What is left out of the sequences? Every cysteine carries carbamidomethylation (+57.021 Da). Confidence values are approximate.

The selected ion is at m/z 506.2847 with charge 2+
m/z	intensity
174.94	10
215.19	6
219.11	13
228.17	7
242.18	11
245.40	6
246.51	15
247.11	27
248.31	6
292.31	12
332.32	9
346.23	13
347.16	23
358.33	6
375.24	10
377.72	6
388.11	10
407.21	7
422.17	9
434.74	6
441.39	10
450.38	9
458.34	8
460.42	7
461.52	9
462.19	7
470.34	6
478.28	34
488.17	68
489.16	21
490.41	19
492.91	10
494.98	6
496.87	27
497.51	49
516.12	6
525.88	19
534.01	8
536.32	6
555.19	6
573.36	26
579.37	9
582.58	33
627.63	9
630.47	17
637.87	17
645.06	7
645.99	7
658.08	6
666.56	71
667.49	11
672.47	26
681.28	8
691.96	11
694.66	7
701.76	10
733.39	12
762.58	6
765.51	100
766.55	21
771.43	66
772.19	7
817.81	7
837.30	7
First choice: VFVSTFVGR
Estimated confidence: 0.99
Modified residues: none; Molecular formula: C48H74N12O12; Mass error: -0.1 ppm; Bond coverage: 5 of 8; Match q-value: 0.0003
Assigned peaks: {"478.28": "y4", "579.37": "y5", "666.56": "y6", "765.51": "y7", "247.11": "b2", "346.23": "b3", "681.28": "b6", "215.19": "y2-NH3", "762.58": "b7-H2O", "219.11": "a2", "497.51": "precursor-H2O++", "667.49": "y6 isotope", "766.55": "y7 isotope"}

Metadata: Species of origin: Oryza sativa. Sample details: material: undifferentiated cultured cells; extract: tryptic digest. The peptides come from proteins digested with trypsin. Data were collected on LTQ Orbitrap. Fragment m/z values are accurate only to about 0.5.